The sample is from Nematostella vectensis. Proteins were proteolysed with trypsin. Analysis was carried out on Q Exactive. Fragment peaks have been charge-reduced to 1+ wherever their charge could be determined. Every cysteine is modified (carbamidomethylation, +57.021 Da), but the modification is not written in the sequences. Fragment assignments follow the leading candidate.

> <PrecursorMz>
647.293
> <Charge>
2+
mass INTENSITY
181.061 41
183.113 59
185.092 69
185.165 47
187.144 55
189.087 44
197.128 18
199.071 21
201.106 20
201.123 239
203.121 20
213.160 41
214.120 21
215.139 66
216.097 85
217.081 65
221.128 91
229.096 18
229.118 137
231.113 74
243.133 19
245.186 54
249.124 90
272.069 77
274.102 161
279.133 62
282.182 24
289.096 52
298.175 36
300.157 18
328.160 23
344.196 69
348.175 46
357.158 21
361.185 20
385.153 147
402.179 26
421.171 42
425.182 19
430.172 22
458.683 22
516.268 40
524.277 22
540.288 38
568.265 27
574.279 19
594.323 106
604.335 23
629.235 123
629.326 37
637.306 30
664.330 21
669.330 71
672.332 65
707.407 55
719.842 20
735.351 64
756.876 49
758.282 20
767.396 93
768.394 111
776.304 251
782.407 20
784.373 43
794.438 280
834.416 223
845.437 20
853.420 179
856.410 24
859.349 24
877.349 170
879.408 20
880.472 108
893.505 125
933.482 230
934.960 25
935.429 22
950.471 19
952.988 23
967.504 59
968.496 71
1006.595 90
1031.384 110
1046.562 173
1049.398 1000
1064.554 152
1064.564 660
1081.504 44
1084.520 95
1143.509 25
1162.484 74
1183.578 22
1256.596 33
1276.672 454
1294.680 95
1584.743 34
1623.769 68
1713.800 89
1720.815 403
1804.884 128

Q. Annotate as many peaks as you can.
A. 245.186: y(2) +IL, 629.235: b(5), 776.304: b(6) +F, 877.349: b(7) +T, 1049.398: b(9) +GD, 1162.484: b(10) +I, 859.349: b(7)-H2O, 430.172: b(7)-H2O++, 458.683: b(8)-H2O++, 1031.384: b(9)-H2O, 274.102: int TGD, 421.171: int FTGD

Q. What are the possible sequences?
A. HTTCEFTGDIL
Confidence: 0.99
Runners-up: none

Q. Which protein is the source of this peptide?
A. Vacuolar proton pump subunit B (NEMVEDRAFT_v1g99968, A7S0L1), residues 90 to 100.

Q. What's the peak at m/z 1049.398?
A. Peak m/z 1049.398 -> b(9): the first 9 residues (HTTCEFTGD), charge 1+.

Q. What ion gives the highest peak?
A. Peak at m/z 1049.398, assigned b(9): the first 9 residues (HTTCEFTGD), charge 1+.